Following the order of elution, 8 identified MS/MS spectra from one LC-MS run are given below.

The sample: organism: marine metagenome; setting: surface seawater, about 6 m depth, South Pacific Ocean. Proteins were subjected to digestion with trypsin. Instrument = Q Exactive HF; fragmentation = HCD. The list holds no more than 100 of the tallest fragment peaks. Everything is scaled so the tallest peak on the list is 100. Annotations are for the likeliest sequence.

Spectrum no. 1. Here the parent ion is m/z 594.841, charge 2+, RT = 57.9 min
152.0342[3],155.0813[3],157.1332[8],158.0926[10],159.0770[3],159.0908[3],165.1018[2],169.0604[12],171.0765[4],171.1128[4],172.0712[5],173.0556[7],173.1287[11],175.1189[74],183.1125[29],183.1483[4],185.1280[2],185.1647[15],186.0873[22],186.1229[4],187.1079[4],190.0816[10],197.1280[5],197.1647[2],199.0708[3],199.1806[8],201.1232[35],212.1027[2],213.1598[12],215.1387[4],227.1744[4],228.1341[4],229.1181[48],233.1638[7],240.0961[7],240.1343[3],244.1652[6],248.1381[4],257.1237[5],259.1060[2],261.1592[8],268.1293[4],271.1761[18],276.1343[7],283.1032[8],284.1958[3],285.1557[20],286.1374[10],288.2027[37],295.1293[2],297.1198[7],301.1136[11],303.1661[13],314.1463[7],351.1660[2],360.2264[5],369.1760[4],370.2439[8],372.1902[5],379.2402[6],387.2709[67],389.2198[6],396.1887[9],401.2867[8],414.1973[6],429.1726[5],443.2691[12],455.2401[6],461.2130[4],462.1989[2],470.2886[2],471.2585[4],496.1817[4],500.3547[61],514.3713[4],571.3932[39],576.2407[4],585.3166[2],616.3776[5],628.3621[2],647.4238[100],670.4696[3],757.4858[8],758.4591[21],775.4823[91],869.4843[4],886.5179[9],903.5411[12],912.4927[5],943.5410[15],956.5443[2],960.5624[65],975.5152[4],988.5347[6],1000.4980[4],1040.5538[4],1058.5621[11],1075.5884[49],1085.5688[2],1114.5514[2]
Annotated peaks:
| m/z | ion |
|---|---|
| 175.12 | y1 +R |
| 288.20 | y2 +I |
| 387.27 | y3 +V |
| 500.35 | y4 +I |
| 647.42 | y5 +F |
| 775.48 | y6 +Q |
| 903.54 | y7 +Q |
| 960.56 | y8 +G |
| 1075.59 | y9 +D |
| 229.12 | b2 +LD |
| 286.14 | b3 +G |
| 414.20 | b4 +Q |
| 158.09 | y1-NH3 |
| 271.18 | y2-NH3 |
| 370.24 | y3-NH3 |
| 758.46 | y6-NH3 |
| 886.52 | y7-NH3 |
| 943.54 | y8-NH3 |
| 1058.56 | y9-NH3 |
| 268.13 | b3-H2O |
| 396.19 | b4-H2O |
| 201.12 | a2 |
| 173.06 | DG internal |
| 185.16 | IV-CO internal |
| 186.09 | GQ internal |
| 213.16 | IV internal |
| 233.16 | FI-CO internal |
| 248.14 | QF-CO internal |
| 257.12 | QQ internal |
| 261.16 | FI internal |
| 276.13 | QF internal |
| 301.11 | DGQ internal |
| 314.15 | GQQ internal |
| 360.23 | FIV internal |
| 389.22 | QFI internal |
| 429.17 | DGQQ internal |
| 461.21 | GQQF internal |
Interpretation: LDGQQFIVIR (99%)
Molecular formula: C54H89N15O15; Calculated monoisotopic mass: 1187.6663 Da; Precursor neutral mass: 1187.667 Da

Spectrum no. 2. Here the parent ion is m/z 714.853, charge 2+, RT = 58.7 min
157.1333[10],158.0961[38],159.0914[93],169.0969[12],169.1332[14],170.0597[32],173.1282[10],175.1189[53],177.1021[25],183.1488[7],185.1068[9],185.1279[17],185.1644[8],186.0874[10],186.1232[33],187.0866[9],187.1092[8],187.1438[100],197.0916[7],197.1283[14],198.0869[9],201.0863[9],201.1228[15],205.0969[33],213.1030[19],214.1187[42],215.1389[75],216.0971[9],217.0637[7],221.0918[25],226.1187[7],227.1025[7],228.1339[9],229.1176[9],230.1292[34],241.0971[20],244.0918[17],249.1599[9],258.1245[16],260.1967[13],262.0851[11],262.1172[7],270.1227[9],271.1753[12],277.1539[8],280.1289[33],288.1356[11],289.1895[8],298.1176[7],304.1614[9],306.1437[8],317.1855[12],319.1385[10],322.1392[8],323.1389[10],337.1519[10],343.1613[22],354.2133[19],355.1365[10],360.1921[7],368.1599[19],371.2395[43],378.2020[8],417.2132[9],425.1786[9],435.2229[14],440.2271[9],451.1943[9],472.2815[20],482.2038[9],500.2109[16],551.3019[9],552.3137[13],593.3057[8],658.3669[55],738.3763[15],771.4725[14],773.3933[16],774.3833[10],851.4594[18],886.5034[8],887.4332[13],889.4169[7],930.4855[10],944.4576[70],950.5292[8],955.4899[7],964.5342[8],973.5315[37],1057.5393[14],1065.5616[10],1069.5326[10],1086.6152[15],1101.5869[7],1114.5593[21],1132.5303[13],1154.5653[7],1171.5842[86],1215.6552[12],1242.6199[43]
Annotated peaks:
| m/z | ion |
|---|---|
| 175.12 | y1 +R |
| 371.24 | y3 +PV |
| 658.37 | y5 +WT |
| 773.39 | y6 +D |
| 887.43 | y7 +N |
| 944.46 | y8 +G |
| 1057.54 | y9 +L |
| 1114.56 | y10 +G |
| 1171.58 | y11 +G |
| 1242.62 | y12 +A |
| 258.12 | b2 +WA |
| 354.21 | y3-NH3 |
| 1154.57 | y11-NH3 |
| 230.13 | a2 |
| 186.09 | AGG internal |
| 228.13 | GGL internal |
| 500.21 | DWTP internal |
| 159.09 | Imm-W |
Interpretation: WAGGLGNDWTPVR (99%)
Molecular formula: C65H93N19O18; Calculated monoisotopic mass: 1427.6946 Da; Precursor neutral mass: 1427.691 Da

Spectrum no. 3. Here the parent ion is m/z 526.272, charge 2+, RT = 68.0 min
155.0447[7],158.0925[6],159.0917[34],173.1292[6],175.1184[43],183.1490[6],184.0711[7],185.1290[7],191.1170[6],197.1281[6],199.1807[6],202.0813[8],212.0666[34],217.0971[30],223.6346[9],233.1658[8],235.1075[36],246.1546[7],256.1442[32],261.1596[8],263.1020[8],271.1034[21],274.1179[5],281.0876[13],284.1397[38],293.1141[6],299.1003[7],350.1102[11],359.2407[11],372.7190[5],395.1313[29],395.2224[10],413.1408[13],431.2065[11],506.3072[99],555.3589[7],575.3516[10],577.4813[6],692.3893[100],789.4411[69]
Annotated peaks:
| m/z | ion |
|---|---|
| 175.12 | y1 +R |
| 246.15 | y2 +A |
| 359.24 | y3 +L |
| 506.31 | y4 +F |
| 692.39 | y5 +W |
| 789.44 | y6 +P |
| 395.22 | y6^2 |
| 263.10 | b2 +FD |
| 158.09 | y1-NH3 |
| 235.11 | a2 |
| 185.13 | LA internal |
| 233.17 | FL-CO internal |
| 256.14 | PW-CO internal |
| 261.16 | FL internal |
| 284.14 | PW internal |
| 431.21 | PWF internal |
| 159.09 | Imm-W |
Interpretation: FDPWFLAR (99%)
Molecular formula: C53H70N12O11; Calculated monoisotopic mass: 1050.5287 Da; Precursor neutral mass: 1050.529 Da

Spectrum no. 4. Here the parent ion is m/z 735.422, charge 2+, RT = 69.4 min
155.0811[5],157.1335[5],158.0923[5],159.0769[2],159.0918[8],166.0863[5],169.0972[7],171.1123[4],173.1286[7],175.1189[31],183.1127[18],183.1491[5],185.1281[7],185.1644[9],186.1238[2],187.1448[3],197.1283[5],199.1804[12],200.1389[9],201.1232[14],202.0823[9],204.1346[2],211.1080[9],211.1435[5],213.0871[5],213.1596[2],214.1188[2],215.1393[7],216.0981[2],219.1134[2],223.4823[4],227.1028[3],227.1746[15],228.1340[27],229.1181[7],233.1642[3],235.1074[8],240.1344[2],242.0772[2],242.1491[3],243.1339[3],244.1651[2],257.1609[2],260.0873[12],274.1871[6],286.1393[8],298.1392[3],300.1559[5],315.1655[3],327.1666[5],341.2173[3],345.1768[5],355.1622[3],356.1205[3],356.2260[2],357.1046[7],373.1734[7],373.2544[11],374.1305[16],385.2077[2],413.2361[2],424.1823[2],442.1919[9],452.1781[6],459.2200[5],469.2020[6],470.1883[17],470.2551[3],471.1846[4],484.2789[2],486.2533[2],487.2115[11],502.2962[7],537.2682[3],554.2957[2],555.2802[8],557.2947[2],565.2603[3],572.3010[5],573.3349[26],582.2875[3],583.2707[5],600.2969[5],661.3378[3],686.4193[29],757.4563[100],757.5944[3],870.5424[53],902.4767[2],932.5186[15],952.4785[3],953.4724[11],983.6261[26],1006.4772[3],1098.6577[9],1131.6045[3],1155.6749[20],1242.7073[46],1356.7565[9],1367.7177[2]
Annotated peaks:
| m/z | ion |
|---|---|
| 175.12 | y1 +R |
| 274.19 | y2 +V |
| 373.25 | y3 +V |
| 502.30 | y4 +E |
| 573.33 | y5 +A |
| 686.42 | y6 +I |
| 757.46 | y7 +A |
| 870.54 | y8 +I |
| 983.63 | y9 +L |
| 1098.66 | y10 +D |
| 1155.67 | y11 +G |
| 1242.71 | y12 +S |
| 1356.76 | y13 +N |
| 228.13 | b2 +IN |
| 315.17 | b3 +S |
| 487.21 | b5 +GD |
| 600.30 | b6 +L |
| 158.09 | y1-NH3 |
| 257.16 | y2-NH3 |
| 356.23 | y3-NH3 |
| 211.11 | b2-NH3 |
| 298.14 | b3-NH3 |
| 355.16 | b4-NH3 |
| 469.20 | b5-H2O |
| 470.19 | b5-NH3 |
| 582.29 | b6-H2O |
| 583.27 | b6-NH3 |
| 200.14 | a2 |
| 459.22 | a5 |
| 572.30 | a6 |
| 157.13 | IA-CO internal |
| 185.13 | IA internal |
| 199.18 | LI-CO internal |
| 201.12 | DL-CO internal |
| 202.08 | NS internal |
| 227.17 | LI internal |
| 229.12 | DL internal |
| 242.08 | SGD-H2O internal |
| 260.09 | SGD internal |
| 286.14 | GDL internal |
| 300.16 | AEV internal |
| 373.17 | SGDL internal |
| 374.13 | NSGD internal |
| 385.21 | AIAE internal |
| 413.24 | DLIA internal |
Interpretation: INSGDLIAIAEVVR (99%)
Molecular formula: C64H112N18O21; Calculated monoisotopic mass: 1468.8249 Da; Precursor neutral mass: 1468.829 Da

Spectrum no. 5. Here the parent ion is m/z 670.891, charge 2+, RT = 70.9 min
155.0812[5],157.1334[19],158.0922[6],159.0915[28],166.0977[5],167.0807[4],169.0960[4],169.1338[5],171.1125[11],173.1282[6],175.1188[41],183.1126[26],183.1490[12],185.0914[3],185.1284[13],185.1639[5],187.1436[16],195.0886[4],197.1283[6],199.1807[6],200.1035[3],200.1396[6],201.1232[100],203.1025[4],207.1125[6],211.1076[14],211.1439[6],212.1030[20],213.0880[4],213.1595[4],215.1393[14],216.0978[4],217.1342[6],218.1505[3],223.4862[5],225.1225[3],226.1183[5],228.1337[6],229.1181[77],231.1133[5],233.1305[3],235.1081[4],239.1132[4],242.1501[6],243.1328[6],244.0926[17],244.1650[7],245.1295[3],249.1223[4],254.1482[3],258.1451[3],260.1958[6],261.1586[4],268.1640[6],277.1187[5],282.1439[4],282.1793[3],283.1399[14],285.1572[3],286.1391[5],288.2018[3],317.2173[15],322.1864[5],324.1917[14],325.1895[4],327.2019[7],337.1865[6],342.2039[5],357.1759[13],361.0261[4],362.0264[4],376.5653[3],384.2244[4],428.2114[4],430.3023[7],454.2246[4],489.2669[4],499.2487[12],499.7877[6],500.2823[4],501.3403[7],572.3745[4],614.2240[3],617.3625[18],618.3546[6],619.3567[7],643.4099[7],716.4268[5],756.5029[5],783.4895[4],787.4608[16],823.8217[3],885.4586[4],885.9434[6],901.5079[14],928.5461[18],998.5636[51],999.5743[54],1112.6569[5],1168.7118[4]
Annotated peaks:
| m/z | ion |
|---|---|
| 260.20 | y2 +LK |
| 317.22 | y3 +G |
| 430.30 | y4 +I |
| 501.34 | y5 +A |
| 572.37 | y6 +A |
| 643.41 | y7 +A |
| 756.50 | y8 +I |
| 928.55 | y10 +GD |
| 999.57 | y11 +A |
| 1112.66 | y12 +L |
| 229.12 | b2 +EV |
| 342.20 | b3 +L |
| 211.11 | b2-H2O |
| 324.19 | b3-H2O |
| 201.12 | a2 |
| 242.15 | LAG internal |
| 244.09 | AGD internal |
| 286.14 | GDI internal |
| 327.20 | IAAA internal |
| 357.18 | LAGD internal |
Interpretation: EVLAGDIAAAIGLK (99%)
Molecular formula: C60H105N15O19; Calculated monoisotopic mass: 1339.7711 Da; Precursor neutral mass: 1339.767 Da

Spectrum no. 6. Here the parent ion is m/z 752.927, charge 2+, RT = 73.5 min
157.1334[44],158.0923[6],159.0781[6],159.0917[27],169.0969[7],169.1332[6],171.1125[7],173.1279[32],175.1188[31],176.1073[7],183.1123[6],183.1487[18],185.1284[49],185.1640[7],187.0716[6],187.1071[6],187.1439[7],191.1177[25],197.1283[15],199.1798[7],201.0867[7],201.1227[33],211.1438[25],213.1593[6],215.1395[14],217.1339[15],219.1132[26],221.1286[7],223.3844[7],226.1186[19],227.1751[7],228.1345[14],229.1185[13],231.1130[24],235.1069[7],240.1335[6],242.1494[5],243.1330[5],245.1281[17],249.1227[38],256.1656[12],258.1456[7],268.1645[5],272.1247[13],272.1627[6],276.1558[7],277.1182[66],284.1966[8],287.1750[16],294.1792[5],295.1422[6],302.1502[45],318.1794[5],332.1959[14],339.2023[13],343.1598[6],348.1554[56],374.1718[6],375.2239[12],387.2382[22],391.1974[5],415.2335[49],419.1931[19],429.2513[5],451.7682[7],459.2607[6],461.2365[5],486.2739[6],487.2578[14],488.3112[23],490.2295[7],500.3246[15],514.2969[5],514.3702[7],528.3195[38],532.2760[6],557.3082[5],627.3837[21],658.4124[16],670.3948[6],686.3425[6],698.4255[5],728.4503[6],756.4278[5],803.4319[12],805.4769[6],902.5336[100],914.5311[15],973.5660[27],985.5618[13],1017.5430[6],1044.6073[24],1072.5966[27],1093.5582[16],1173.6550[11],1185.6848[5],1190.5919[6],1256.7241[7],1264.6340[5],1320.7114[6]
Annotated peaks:
| m/z | ion |
|---|---|
| 276.16 | y2 +EK |
| 375.22 | y3 +V |
| 488.31 | y4 +L |
| 658.41 | y6 +GL |
| 805.48 | y7 +F |
| 902.53 | y8 +P |
| 451.77 | y8^2 |
| 973.57 | y9 +A |
| 1044.61 | y10 +A |
| 1173.66 | y11 +E |
| 1320.71 | y12 +F |
| 185.13 | b2 +LA |
| 332.20 | b3 +F |
| 461.24 | b4 +E |
| 532.28 | b5 +A |
| 1017.54 | b10 |
| 258.15 | y2-H2O |
| 514.30 | y10-NH3^2 |
| 157.13 | a2 |
| 240.13 | AAP internal |
| 272.12 | EAA internal |
| 284.20 | GLL internal |
| 302.15 | PFG internal |
| 318.18 | FGL internal |
| 348.16 | AFE internal |
| 415.23 | PFGL internal |
| 419.19 | AFEA internal |
| 528.32 | PFGLL internal |
| 627.38 | PFGLLV internal |
Interpretation: LAFEAAPFGLLVEK (99%)
Molecular formula: C73H113N15O19; Calculated monoisotopic mass: 1503.8337 Da; Precursor neutral mass: 1503.839 Da

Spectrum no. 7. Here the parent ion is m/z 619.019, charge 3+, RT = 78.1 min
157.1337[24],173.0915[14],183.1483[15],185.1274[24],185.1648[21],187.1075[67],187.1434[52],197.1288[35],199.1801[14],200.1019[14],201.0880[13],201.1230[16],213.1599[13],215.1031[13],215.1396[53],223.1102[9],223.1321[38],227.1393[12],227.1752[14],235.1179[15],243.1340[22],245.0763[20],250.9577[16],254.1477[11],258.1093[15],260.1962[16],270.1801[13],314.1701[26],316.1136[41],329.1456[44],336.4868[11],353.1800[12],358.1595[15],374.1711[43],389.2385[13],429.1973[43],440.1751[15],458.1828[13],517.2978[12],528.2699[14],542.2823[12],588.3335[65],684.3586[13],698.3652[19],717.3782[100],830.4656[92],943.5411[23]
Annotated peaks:
| m/z | ion |
|---|---|
| 260.20 | y2 +LK |
| 389.24 | y3 +E |
| 517.30 | y4 +Q |
| 588.33 | y5 +A |
| 717.38 | y6 +E |
| 830.47 | y7 +L |
| 943.54 | y8 +L |
| 185.13 | b2 +LA |
| 314.17 | b3 +E |
| 429.20 | b4 +D |
| 542.28 | b5 +I |
| 698.37 | b7 +VG |
| 157.13 | a2 |
| 270.18 | IVG internal |
| 316.11 | AED internal |
| 329.15 | EAQ internal |
| 358.16 | EDI internal |
Interpretation: LAEDIVGLTLLEAQELK (99%)
Molecular formula: C83H143N19O28; Calculated monoisotopic mass: 1854.0350 Da; Precursor neutral mass: 1854.035 Da

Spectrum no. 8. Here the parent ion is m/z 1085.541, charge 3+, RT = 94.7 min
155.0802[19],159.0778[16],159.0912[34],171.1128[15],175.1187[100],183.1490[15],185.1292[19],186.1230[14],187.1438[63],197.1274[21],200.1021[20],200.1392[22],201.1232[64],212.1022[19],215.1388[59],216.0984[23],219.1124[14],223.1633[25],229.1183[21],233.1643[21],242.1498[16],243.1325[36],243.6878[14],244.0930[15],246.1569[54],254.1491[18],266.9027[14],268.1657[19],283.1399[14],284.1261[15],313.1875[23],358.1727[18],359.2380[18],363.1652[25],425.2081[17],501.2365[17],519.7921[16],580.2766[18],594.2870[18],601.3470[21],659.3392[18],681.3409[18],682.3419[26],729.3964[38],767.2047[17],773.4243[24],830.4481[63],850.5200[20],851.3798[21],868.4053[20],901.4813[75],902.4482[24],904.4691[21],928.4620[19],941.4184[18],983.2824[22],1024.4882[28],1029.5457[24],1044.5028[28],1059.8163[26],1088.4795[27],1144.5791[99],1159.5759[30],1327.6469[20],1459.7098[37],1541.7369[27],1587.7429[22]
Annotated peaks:
| m/z | ion |
|---|---|
| 175.12 | y1 +R |
| 246.16 | y2 +A |
| 359.24 | y3 +L |
| 601.35 | y5 +NQ |
| 729.40 | y6 +Q |
| 830.45 | y7 +T |
| 901.48 | y8 +A |
| 1029.55 | y9 +Q |
| 1459.71 | y13 |
| 243.13 | b2 +LE |
| 773.42 | b7 |
| 902.45 | b8 +E |
| 1144.58 | b10 +LE |
| 215.14 | a2 |
| 313.19 | LAQ internal |
| 363.17 | FSQ internal |
Interpretation: LELAQFAELEAFSQFASDLDQATQNQLAR (90%)
Molecular formula: C143H220N38O49; Calculated monoisotopic mass: 3253.5891 Da; Precursor neutral mass: 3253.601 Da